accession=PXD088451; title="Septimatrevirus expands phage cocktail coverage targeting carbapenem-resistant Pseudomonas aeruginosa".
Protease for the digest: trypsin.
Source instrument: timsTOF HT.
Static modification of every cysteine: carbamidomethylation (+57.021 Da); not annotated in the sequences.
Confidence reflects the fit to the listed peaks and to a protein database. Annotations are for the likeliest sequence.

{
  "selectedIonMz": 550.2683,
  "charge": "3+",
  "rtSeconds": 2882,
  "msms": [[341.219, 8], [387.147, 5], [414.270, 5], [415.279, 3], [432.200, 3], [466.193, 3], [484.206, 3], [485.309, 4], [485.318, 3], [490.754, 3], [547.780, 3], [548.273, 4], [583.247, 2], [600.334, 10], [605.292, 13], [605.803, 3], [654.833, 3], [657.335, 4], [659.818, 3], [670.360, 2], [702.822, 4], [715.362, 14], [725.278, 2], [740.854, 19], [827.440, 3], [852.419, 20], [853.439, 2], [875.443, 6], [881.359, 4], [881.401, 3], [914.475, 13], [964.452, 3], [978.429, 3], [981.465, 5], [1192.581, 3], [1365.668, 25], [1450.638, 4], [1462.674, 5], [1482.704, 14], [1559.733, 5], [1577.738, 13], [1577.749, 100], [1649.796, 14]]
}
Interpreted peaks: {"y4": 414.270, "int. PDGVD": 484.206, "y5": 485.309, "y10(2+)": 547.780, "y6": 600.334, "y11(2+)": 605.292, "y12(2+)": 654.833, "y7": 715.362, "y14(2+)": 740.854, "y8": 852.419, "y9-17": 964.452, "y9": 981.465, "y13": 1365.668, "y14-18": 1462.674, "y15-18": 1559.733, "y15": 1577.749}
Match: APDGVDIEHN(deam)DAPGLK, 99%
Modifications: deamidation on N10 | Formula: C70H109N19O27 | Calculated mass: 1647.7740 Da | Backbone bonds with an ion: 12 of 15 | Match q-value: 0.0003 | Observed mass: 1647.783 Da | Order not fixed by the main ion series: P13-K16